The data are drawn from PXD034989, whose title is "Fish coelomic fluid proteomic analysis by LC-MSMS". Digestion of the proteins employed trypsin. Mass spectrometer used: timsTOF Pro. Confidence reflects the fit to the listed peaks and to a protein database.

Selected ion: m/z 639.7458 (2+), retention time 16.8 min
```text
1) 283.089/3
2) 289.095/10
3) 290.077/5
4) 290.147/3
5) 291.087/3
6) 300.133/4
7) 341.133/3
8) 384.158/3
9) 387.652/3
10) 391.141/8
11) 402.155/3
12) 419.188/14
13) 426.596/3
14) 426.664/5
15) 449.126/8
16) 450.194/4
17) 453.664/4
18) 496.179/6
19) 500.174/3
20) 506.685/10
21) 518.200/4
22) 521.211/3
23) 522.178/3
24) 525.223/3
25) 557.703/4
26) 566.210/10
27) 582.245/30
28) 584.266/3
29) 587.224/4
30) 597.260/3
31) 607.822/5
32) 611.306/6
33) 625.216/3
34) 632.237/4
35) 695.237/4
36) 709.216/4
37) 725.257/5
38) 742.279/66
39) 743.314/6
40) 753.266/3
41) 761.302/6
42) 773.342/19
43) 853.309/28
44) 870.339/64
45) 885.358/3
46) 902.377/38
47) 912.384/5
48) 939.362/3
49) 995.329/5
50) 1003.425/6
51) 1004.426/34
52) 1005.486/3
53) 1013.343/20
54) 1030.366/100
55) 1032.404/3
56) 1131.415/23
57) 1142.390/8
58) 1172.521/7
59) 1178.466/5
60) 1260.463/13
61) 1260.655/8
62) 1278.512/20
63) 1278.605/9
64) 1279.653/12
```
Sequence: FTC[Carbamidomethyl]QC[Carbamidomethyl]YEDR 0.99
Mods: carbamidomethylation on C3 and carbamidomethylation on C5; Mass error: -2.7 ppm; Explained intensity: 57%; Cleavages seen: 7 of 8; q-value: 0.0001; Residues whose order the peaks leave open: D8-R9
Assignments:
- y2, 290.15
- y3, 419.19
- y4, 582.25
- y5, 742.28
- y6, 870.34
- y7, 1030.37
- y8, 1131.42
- y8++, 566.21
- y5-NH3, 725.26
- y6-NH3, 853.31
- y6-H2O++, 426.66
- y7-NH3, 1013.34
- y7-H2O++, 506.69
- y8-NH3++, 557.70
- b3-H2O, 391.14
- internal-C[Carbamidomethyl]Q, 289.10
- internal-C[Carbamidomethyl]QC[Carbamidomethyl], 449.13